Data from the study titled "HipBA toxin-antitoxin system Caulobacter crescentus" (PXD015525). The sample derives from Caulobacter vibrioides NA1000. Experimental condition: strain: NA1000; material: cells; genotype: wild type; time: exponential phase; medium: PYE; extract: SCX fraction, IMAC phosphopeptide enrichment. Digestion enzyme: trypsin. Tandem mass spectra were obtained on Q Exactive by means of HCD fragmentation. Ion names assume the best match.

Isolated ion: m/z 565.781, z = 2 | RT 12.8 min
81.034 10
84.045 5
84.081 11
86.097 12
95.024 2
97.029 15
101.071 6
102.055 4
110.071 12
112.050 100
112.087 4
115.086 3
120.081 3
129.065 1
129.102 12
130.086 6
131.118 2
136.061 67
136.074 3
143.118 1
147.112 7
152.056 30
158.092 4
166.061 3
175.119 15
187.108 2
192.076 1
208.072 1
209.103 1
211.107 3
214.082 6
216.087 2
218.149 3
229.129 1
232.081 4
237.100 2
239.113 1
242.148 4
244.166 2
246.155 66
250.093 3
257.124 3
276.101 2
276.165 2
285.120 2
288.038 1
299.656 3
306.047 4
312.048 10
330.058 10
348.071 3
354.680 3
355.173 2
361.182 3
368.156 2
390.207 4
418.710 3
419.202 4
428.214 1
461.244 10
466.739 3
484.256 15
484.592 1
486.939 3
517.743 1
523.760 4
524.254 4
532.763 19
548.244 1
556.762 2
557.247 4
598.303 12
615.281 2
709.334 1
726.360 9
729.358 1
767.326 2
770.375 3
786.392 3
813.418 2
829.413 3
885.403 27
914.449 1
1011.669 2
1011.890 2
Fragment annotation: Imm-Q-NH3 at 84.045, Imm-L/I at 86.097, Imm-Q at 101.071, Imm-R-NH3 at 112.087, a1 at 129.065, y1-NH3 at 158.092, y1 at 175.119, b2 at 214.082, y2-NH3 at 229.129, y2 at 246.155, a3 at 257.124, b3 at 285.120, y3 at 361.182, b4-H2O at 368.156, y5-NH3 at 615.281, b7 at 770.375, y7-NH3 at 829.413, b8 at 885.403
Match: [Formyl]-QGATIRDDAR (good, 85%) or something else (speculative, 15%)
PTMs: formylation on the N-terminus | Share of listed intensity explained: 26% | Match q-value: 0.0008 | From protein: TonB-dependent outer membrane receptor ChvT (chvT, A0A0H3CCA6) | Residues: 567-576 | Protein's organism: Caulobacter vibrioides | Observed mass: 1129.547 Da | Residues whose order the peaks leave open: Q1-G2, T4-D7